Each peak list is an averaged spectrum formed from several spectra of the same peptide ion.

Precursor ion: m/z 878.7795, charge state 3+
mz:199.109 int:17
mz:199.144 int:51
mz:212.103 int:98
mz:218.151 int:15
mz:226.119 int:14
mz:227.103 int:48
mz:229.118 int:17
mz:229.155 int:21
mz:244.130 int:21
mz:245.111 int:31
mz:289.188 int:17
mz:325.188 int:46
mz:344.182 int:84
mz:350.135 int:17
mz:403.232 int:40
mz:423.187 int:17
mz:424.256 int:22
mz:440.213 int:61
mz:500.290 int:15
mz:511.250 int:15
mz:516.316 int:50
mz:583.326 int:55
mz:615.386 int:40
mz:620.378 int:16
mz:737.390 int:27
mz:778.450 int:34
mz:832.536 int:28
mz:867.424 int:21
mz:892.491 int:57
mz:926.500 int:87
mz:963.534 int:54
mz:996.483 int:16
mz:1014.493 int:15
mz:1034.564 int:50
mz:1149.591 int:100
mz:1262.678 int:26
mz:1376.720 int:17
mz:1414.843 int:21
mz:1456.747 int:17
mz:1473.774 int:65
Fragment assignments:
199.144 b(2)
212.103 internal PN
218.151 y(2)
229.118 internal ID
289.188 y(3)
325.188 internal PNI
350.135 internal SFD
403.232 y(4)
440.213 internal PNID
500.290 b(5)-H2O
511.250 internal PNIDA
516.316 y(5)
615.386 y(6)
737.390 y(14)++
778.450 y(7)
867.424 b(8)
892.491 y(8)
963.534 y(9)
996.483 b(9)-H2O
1014.493 b(9)
1034.564 y(10)
1149.591 y(11)
1262.678 y(12)
1376.720 y(13)
1456.747 y(14)-NH3
1473.774 y(14)
Suggested sequence: VVFTASFDFFPNIDAANYVLNAAK
Assignment confidence: almost certain, 99%
Elemental formula: C125H180N28O35; Calculated monoisotopic mass: 2633.3166 Da; Order taken from the database: F3-D8, A23-K24

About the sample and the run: In terms of species, the sample is from Escherichia coli. MS/MS fragmentation: HCD.